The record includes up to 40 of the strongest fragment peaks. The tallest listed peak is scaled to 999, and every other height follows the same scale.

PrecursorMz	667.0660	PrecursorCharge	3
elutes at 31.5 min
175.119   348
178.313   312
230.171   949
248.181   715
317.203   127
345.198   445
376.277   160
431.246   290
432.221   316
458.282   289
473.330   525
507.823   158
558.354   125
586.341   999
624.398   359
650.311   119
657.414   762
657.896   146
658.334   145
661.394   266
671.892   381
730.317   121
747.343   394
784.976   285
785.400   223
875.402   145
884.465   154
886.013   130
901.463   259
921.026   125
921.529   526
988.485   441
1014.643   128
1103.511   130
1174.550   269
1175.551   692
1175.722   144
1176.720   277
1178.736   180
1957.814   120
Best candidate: (tmt)-SNPQEVTK(tmt)PSPK(tmt)
P(correct): 99%
Could also be: none in contention
Modifications: a TMT 6/10/11-plex tag on the N-terminus, a TMT 6/10/11-plex tag on K8 and a TMT 6/10/11-plex tag on K12
Formula: C80[13C]12H154N19[15N]3O26
Theoretical neutral mass: 1998.1718 Da
Explained intensity: 33%
Bond coverage: 7 of 11
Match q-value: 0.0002
Protein: SH3 domain-containing protein 1 (SH3P1, Q9C865)
Position in protein: 309-320
Observed mass: 1998.176 Da
Order taken from the database: P3-E5, T7-K8, P9-S10
Peaks accounted for:
  376.277 y1
  473.330 y2
  657.414 y4
  784.976 y10^2
  317.203 b1
  431.246 b2
  785.400 b5
  884.465 b6
  671.892 b8^2
  661.394 parent-NH3^3
  230.171 tag ion

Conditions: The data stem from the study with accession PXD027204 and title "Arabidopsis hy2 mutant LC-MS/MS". This sample is of Arabidopsis thaliana origin. The study asks how the phytochromobilin synthase gene HY2 takes part in the salt stress response of Arabidopsis. Seedlings of wild type (Col-4) and the hy2 mutant were treated with 200 mM NaCl or water (mock) for 5 h. Proteins were compared by TMT6-labelled quantitative proteomics with peptide pre-fractionation. The sample: strain: Col-4; material: seedlings; genotype: wild type; medium: half-strength Murashige and Skoog, 1% sucrose, agar; fraction: 5. Peptides were generated by digestion with trypsin. Mass spectrometer Orbitrap Fusion Lumos, fragmentation HCD.